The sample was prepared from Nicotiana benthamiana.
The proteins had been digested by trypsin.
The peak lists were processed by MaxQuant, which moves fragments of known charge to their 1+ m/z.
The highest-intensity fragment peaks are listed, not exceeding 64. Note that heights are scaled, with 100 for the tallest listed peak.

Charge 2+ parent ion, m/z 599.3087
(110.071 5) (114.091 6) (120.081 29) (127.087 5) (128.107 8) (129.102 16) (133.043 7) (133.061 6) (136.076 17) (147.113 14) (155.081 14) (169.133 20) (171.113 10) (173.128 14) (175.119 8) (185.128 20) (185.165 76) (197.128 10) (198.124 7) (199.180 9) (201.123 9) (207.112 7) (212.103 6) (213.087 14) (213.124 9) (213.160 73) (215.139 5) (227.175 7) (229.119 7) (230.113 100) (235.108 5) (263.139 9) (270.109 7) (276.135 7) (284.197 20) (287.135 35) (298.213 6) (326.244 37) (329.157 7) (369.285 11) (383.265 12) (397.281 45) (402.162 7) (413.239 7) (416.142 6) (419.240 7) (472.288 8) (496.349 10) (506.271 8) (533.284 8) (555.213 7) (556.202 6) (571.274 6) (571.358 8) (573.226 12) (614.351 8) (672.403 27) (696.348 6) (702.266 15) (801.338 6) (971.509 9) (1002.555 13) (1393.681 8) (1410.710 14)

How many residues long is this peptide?
It contains 12 residues.

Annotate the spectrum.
{"y1 +N": 133.061, "y2 +P": 230.113, "y3 +G": 287.135, "y4 +D": 402.162, "y6 +GN": 573.226, "y7 +E": 702.266, "y8 +V": 801.338, "b2 +VI": 213.160, "b3 +L": 326.244, "b4 +A": 397.281, "b5 +V": 496.349, "y2-H2O": 212.103, "y2-NH3": 213.087, "y3-NH3": 270.109, "y6-H2O": 555.213, "y6-NH3": 556.202, "a2": 185.165, "a4": 369.285, "int(GP-CO)": 127.087, "int(GP)": 155.081, "int(AV)": 171.113, "int(LA)": 185.128, "int(IL-CO)": 199.180, "int(VE-CO)": 201.123, "int(IL)": 227.175, "int(VE)": 229.119, "int(LAV)": 284.197, "int(ILA)": 298.213, "int(LAVE)": 413.239, "int(EGND)": 416.142}

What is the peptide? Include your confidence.
VILAVEGNDGPN (99%)

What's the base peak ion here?
m/z 230.113 is y2: the last 2 residues (PN), charge 1+.

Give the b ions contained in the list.
b2, b3, b4 and b5.

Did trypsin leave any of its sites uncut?
Missed sites: 0.

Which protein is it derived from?
Coilin isoform X1 (LOC104236869, A0A1U7XEA1, Nicotiana sylvestris), residues 104 to 115; number of other genes with the same peptide: 3.